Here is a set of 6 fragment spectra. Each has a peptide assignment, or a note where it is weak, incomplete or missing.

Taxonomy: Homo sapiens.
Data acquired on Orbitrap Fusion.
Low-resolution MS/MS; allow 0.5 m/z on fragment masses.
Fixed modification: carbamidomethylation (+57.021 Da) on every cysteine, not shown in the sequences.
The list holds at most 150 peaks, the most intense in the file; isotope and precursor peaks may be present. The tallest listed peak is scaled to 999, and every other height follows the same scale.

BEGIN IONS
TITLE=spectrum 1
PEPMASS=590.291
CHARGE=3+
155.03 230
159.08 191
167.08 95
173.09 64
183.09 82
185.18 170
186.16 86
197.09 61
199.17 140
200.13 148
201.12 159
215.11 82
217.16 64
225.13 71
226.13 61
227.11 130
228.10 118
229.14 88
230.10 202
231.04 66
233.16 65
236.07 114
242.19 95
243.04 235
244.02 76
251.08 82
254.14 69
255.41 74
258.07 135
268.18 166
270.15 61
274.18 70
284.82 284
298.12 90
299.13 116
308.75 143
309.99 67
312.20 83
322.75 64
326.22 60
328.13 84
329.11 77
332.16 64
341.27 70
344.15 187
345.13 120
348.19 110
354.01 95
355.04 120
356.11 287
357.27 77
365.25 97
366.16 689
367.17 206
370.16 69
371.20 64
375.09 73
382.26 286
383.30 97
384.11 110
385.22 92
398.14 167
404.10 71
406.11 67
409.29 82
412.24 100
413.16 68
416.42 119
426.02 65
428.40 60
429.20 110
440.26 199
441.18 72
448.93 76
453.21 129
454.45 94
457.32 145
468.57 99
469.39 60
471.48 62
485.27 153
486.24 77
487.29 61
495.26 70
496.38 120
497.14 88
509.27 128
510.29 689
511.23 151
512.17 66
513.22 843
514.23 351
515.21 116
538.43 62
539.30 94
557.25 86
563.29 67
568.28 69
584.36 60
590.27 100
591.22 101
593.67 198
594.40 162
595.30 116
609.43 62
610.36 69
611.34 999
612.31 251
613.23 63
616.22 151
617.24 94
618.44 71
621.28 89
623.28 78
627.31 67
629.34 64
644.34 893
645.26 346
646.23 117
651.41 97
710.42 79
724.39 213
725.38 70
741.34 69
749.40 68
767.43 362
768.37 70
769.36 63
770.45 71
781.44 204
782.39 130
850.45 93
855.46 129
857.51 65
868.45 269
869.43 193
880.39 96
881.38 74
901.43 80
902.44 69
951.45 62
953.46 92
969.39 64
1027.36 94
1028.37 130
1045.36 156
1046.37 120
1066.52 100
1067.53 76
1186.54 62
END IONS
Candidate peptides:
  DIHFMPCSGLTGANIK[Label:13C(6)15N(2)]	50%
  DIHFMPCSGLTGANLK[Label:13C(6)15N(2)]	50%
Precursor neutral mass: 1767.851 Da
Fragment assignments (first sequence):
  155.03 y(1)
  201.12 a(2)
  268.18 y(2)
  348.19 b(3)-H2O
  365.25 y(3)-NH3
  366.16 b(3)
  367.17 b(3) iso1
  382.26 y(3)
  383.30 y(3) iso1
  453.21 y(4)
  485.27 a(4)
  510.29 y(5)
  511.23 y(5) iso1
  513.22 b(4)
  514.23 b(4) iso1
  563.29 y(11)++
  611.34 y(6)
  612.31 y(6) iso1
  616.22 a(5)
  644.34 b(5)
  645.26 b(5) iso1
  724.39 y(7)
  725.38 y(7) iso1
  741.34 b(6)
  781.44 y(8)
  782.39 y(8) iso1
  868.45 y(9)
  869.43 y(9) iso1
  901.43 b(7)
  1027.36 b(9)-H2O
  1045.36 b(9)
  1046.37 b(9) iso1

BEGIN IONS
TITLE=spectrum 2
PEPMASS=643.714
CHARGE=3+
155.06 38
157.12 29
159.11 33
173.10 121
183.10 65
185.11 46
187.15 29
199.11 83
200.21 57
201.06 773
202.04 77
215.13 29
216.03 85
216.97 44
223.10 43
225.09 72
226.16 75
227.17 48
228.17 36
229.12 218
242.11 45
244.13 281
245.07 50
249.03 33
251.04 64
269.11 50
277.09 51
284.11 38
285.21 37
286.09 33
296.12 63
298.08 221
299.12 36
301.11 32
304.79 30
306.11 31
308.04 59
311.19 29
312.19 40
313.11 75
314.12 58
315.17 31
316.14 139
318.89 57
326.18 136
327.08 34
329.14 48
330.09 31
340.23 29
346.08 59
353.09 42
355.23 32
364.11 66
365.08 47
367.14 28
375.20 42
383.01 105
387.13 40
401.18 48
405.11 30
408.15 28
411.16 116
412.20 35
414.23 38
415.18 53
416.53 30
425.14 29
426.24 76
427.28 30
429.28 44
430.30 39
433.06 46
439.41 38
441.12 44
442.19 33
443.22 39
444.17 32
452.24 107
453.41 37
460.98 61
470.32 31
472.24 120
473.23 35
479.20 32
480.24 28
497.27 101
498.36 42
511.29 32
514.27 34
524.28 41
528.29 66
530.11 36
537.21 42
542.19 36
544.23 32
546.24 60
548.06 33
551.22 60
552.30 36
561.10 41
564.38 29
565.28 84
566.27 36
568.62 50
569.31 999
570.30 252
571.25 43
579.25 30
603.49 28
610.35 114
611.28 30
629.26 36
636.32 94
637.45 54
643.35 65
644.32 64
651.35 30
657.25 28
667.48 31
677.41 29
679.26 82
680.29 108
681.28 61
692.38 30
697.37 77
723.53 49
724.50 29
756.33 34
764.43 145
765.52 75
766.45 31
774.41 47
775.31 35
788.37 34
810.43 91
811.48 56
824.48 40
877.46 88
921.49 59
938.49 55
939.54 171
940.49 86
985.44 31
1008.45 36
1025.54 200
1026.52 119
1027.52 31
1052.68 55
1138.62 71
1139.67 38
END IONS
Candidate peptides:
  SHQVLAQLLDTLLAIGTK[Label:13C(6)15N(2)]	99%
Mods: a heavy SILAC label on K18
Monoisotopic mass: 1928.1186 Da
Share of listed intensity explained: 17%
Cleavages seen: 15 of 17
Precursor neutral mass: 1928.120 Da
Stretches of unproven order: S1-H2, G16-T17
Fragment assignments:
  155.06 y(1)
  225.09 b(2)
  313.11 y(3)
  353.09 b(3)
  383.01 b(7)++
  426.24 y(4)
  427.28 y(4) iso1
  452.24 b(4)
  453.41 b(4) iso1
  497.27 y(5)
  498.36 y(5) iso1
  565.28 b(5)
  566.27 b(5) iso1
  610.35 y(6)
  611.28 y(6) iso1
  636.32 b(6)
  723.53 y(7)
  724.50 y(7) iso1
  764.43 b(7)
  765.52 b(7) iso1
  824.48 y(8)
  877.46 b(8)
  939.54 y(9)
  940.49 y(9) iso1
  1052.68 y(10)

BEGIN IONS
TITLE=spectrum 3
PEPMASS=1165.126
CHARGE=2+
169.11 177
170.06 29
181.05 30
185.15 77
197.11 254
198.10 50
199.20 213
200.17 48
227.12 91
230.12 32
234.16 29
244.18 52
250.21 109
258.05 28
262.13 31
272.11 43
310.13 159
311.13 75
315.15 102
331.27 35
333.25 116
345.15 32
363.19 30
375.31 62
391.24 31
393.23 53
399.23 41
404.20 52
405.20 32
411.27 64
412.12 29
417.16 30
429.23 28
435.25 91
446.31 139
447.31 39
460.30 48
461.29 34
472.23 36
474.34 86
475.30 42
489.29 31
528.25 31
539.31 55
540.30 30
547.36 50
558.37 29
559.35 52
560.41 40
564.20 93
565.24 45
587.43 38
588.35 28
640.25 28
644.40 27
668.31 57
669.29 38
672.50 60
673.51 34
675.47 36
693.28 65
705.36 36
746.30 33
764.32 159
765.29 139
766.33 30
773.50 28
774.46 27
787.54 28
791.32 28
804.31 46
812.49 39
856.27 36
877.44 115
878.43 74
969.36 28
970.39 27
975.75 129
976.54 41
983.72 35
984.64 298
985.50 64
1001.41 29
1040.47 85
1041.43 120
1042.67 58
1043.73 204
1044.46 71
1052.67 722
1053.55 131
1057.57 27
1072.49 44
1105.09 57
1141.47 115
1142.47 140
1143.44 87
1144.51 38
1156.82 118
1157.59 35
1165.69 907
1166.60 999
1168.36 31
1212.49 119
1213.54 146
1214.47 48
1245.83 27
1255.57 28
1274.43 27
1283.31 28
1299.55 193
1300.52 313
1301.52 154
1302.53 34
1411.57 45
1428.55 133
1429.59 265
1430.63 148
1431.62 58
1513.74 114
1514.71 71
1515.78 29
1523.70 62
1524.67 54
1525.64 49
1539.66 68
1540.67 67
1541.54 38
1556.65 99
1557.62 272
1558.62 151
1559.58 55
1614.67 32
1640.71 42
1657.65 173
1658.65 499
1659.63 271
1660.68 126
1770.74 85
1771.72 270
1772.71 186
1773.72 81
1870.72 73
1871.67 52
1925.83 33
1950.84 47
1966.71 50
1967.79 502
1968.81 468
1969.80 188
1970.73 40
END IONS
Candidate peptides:
  IIK[Label:13C(6)15N(2)]PVLTQESATYIAEEYSR[Label:13C(6)15N(4)]	99%
Mods: a heavy SILAC label on K3 and a heavy SILAC label on R20
Monoisotopic mass: 2328.2332 Da
Share of listed intensity explained: 17%
Cleavages seen: 18 of 19
Precursor neutral mass: 2328.237 Da
Stretches of unproven order: none
Fragment assignments:
  185.15 y(1)
  199.20 a(2)
  227.12 b(2)
  272.11 y(2)
  345.15 b(3)-H2O
  363.19 b(3)
  417.16 y(3)-H2O
  435.25 y(3)
  460.30 b(4)
  559.35 b(5)
  564.20 y(4)
  565.24 y(4) iso1
  644.40 a(6)
  672.50 b(6)
  673.51 b(6) iso1
  693.28 y(5)
  746.30 y(6)-H2O
  764.32 y(6)
  773.50 b(7)
  877.44 y(7)
  878.43 y(7) iso1
  1040.47 y(8)
  1141.47 y(9)
  1212.49 y(10)
  1299.55 y(11)
  1411.57 y(12)-NH3
  1428.55 y(12)
  1539.66 y(13)-NH3
  1540.67 y(13)-NH3 iso1
  1556.65 y(13)
  1640.71 y(14)-NH3
  1657.65 y(14)
  1770.74 y(15)

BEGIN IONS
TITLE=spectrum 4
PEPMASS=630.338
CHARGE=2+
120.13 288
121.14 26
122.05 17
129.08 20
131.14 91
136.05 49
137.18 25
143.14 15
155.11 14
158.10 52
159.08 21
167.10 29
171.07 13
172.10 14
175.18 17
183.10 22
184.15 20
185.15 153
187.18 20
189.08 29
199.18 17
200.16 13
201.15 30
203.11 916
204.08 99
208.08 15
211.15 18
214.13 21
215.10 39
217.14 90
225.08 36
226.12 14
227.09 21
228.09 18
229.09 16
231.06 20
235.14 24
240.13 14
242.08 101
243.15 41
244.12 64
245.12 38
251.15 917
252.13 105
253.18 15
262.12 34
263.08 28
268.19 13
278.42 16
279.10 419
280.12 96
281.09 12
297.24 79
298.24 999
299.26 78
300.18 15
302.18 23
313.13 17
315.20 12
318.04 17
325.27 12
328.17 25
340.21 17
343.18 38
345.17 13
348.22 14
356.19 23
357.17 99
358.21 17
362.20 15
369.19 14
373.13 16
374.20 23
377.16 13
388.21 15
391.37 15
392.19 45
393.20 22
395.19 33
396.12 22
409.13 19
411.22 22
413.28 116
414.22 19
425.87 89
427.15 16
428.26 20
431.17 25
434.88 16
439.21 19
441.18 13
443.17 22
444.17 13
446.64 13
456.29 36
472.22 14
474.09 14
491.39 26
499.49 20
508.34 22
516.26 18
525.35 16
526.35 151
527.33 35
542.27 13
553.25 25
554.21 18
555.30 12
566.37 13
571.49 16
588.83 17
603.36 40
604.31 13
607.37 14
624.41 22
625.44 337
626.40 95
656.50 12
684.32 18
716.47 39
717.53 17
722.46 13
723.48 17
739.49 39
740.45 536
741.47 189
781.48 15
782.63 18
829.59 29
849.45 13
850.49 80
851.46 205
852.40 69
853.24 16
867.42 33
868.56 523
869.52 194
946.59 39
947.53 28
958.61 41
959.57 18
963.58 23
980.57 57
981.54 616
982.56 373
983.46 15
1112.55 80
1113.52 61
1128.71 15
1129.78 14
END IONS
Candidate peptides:
  FMLQDVLDLR[Label:13C(6)15N(4)]	99%
Mods: a heavy SILAC label on R10
Monoisotopic mass: 1258.6619 Da
Share of listed intensity explained: 60%
Cleavages seen: 9 of 9
Precursor neutral mass: 1258.661 Da
Stretches of unproven order: none
Fragment assignments:
  167.10 y(1)-H2O
  185.15 y(1)
  251.15 a(2)
  279.10 b(2)
  298.24 y(2)
  374.20 b(3)-H2O
  392.19 b(3)
  395.19 y(3)-H2O
  413.28 y(3)
  414.22 y(3) iso1
  425.87 y(7)-H2O++
  491.39 y(8)++
  508.34 y(4)-H2O
  526.35 y(4)
  527.33 y(4) iso1
  625.44 y(5)
  626.40 y(5) iso1
  716.47 b(6)-H2O
  717.53 b(6)-H2O iso1
  740.45 y(6)
  741.47 y(6) iso1
  850.49 y(7)-H2O
  851.46 y(7)-NH3
  852.40 y(7)-NH3 iso1
  868.56 y(7)
  869.52 y(7) iso1
  963.58 y(8)-H2O
  981.54 y(8)
  982.56 y(8) iso1
  1112.55 y(9)
  1113.52 y(9) iso1

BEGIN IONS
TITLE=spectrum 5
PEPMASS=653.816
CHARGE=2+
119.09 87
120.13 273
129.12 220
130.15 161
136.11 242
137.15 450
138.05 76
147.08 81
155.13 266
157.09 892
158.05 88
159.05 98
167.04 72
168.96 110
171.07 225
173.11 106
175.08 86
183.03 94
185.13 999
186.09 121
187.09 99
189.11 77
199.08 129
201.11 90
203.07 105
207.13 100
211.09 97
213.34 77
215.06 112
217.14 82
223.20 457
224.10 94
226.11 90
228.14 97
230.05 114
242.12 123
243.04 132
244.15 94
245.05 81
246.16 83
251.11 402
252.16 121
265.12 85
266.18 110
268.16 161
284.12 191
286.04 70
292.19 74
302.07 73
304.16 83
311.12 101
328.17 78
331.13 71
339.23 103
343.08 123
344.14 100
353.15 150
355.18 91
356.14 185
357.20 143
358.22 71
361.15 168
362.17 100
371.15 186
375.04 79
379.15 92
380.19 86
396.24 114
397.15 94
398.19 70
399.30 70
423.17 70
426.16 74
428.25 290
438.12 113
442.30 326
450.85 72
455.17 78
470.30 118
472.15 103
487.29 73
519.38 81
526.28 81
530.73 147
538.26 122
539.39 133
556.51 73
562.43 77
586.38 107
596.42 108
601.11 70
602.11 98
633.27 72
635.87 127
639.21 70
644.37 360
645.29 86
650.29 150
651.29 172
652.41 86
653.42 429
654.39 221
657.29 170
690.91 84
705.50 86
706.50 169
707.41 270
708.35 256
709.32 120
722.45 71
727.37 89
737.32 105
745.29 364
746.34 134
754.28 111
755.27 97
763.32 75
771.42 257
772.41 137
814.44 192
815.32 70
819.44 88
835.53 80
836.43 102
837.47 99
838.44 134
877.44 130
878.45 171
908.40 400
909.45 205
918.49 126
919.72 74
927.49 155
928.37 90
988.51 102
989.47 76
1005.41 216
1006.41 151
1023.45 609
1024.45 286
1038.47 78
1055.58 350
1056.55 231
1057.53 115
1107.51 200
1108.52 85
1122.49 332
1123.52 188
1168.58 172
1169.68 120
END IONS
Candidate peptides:
  ALVDYTSDSAEK[Label:13C(6)15N(2)]	99%
Mods: a heavy SILAC label on K12
Monoisotopic mass: 1305.6180 Da
Share of listed intensity explained: 30%
Cleavages seen: 8 of 11
Precursor neutral mass: 1305.617 Da
Stretches of unproven order: A1-L2, S7-D8, A10-E11
Fragment assignments:
  136.11 immonium Y
  137.15 y(1)-H2O
  155.13 y(1)
  157.09 a(2)
  167.04 b(2)-H2O
  185.13 b(2)
  266.18 b(3)-H2O or y(2)-H2O
  284.12 y(2) or b(3)
  355.18 y(3)
  442.30 y(4)
  562.43 b(5)
  644.37 y(6)
  722.45 a(7)
  727.37 y(7)-H2O
  745.29 y(7)
  746.34 y(7) iso1
  908.40 y(8)
  909.45 y(8) iso1
  1005.41 b(10)-H2O or y(9)-H2O
  1023.45 y(9)
  1024.45 y(9) iso1
  1122.49 y(10)
  1123.52 y(10) iso1

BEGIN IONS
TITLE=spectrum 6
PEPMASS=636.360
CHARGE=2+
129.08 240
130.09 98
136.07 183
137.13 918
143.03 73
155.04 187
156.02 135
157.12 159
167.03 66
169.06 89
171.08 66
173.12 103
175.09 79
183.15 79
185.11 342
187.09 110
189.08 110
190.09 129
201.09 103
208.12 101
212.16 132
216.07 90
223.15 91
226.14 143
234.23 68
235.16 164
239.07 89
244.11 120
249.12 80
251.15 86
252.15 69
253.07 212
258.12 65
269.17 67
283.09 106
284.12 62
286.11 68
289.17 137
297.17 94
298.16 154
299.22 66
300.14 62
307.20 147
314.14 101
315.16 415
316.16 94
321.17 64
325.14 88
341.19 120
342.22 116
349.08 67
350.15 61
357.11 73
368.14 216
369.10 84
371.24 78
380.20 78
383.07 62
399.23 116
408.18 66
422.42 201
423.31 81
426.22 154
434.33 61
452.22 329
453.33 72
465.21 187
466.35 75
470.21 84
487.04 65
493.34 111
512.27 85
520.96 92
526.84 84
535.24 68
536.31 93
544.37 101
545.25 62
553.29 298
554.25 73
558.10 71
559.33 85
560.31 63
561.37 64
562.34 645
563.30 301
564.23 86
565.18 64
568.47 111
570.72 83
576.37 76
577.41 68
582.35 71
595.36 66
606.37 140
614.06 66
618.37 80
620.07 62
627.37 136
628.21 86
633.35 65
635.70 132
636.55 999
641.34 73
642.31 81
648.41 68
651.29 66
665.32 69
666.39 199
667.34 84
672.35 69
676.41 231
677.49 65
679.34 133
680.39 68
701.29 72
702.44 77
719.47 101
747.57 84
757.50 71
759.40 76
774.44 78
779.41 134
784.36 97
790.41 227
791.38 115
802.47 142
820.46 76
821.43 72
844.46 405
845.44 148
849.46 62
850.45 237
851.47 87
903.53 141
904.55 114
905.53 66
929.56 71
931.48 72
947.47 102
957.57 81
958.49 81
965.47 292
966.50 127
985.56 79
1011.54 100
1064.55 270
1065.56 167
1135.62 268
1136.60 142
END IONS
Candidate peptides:
  K[Label:13C(6)15N(2)]AVDALLTHCK[Label:13C(6)15N(2)]	99%
Mods: a heavy SILAC label on K1 and a heavy SILAC label on K11
Monoisotopic mass: 1270.7038 Da
Share of listed intensity explained: 33%
Cleavages seen: 10 of 10
Precursor neutral mass: 1270.705 Da
Stretches of unproven order: none
Fragment assignments:
  137.13 y(1)-H2O
  155.04 y(1)
  190.09 b(2)-H2O
  208.12 b(2)
  289.17 b(3)-H2O
  297.17 y(2)-H2O
  298.16 y(2)-NH3
  307.20 b(3)
  315.16 y(2)
  452.22 y(3)
  453.33 y(3) iso1
  493.34 b(5)
  535.24 y(4)-H2O
  553.29 y(4)
  554.25 y(4) iso1
  568.47 y(10)++
  606.37 b(6)
  627.37 precursor-H2O++
  648.41 y(5)-H2O
  666.39 y(5)
  667.34 y(5) iso1
  702.44 b(7)-NH3
  719.47 b(7)
  779.41 y(6)
  802.47 b(8)-H2O
  820.46 b(8)
  850.45 y(7)
  851.47 y(7) iso1
  929.56 a(9)
  947.47 y(8)-H2O
  957.57 b(9)
  965.47 y(8)
  966.50 y(8) iso1
  1064.55 y(9)
  1065.56 y(9) iso1
  1135.62 y(10)
  1136.60 y(10) iso1